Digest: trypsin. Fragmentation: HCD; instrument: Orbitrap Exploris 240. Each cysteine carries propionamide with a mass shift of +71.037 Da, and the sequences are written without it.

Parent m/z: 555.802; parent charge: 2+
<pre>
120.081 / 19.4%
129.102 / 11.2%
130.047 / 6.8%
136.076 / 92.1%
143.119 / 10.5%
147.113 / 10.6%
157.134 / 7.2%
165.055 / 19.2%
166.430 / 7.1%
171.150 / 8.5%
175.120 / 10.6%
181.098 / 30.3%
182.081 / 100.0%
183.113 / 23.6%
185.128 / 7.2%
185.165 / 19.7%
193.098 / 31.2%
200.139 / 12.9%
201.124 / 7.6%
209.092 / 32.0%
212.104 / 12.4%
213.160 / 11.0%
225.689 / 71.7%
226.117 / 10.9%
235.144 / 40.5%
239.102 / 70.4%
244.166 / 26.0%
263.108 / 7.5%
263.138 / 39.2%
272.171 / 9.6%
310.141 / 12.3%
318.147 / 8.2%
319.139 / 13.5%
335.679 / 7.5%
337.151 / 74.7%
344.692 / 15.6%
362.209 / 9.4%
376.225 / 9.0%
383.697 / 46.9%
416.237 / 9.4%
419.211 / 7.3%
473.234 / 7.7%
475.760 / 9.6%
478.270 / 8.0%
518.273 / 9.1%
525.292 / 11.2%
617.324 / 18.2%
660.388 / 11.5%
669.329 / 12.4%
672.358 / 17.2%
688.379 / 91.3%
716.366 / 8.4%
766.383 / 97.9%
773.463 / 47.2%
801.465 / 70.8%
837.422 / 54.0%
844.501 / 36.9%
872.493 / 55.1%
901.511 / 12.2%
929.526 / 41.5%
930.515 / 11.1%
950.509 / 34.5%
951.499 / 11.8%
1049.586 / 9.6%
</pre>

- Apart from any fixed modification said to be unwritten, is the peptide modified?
  No, nothing to report.

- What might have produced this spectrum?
  RPYTVAIAGY (very high)

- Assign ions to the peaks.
  136.076: imm(Y)
182.081: y1
239.102: y2
310.141: y3
344.692: b6(2+)
518.273: b4
660.388: a6
688.379: b6
773.463: a7
801.465: b7
844.501: a8
872.493: b8
929.526: b9